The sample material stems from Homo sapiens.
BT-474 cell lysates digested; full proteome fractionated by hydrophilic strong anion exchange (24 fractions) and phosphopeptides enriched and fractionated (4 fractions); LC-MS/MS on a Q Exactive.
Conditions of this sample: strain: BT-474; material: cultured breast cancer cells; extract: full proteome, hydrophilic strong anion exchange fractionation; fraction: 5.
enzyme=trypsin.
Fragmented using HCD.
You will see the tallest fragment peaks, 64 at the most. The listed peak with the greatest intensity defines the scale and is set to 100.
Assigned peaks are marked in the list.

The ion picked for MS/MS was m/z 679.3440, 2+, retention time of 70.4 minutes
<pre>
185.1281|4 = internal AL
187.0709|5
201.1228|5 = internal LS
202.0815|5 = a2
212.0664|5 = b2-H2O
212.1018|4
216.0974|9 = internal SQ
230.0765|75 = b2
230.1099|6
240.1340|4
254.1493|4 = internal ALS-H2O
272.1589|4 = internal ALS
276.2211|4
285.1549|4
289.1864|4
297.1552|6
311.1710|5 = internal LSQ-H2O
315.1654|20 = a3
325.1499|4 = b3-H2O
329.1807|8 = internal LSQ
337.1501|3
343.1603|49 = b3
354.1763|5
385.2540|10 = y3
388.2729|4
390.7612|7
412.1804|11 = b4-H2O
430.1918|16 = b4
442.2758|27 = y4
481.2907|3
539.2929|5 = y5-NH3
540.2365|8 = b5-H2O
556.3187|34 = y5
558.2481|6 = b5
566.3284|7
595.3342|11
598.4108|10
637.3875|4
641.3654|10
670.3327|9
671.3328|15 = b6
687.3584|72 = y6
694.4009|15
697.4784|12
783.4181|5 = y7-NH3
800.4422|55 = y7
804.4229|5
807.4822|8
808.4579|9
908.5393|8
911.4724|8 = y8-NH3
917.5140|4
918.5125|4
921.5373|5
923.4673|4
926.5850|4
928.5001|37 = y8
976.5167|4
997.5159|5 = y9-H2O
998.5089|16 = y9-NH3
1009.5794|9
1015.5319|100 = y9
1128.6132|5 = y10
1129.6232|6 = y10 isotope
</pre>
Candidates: {"(carb)-DALSQLMNGPIR": "near certain"}
Precursor error: -6.3 ppm | Measured neutral mass: 1356.673 Da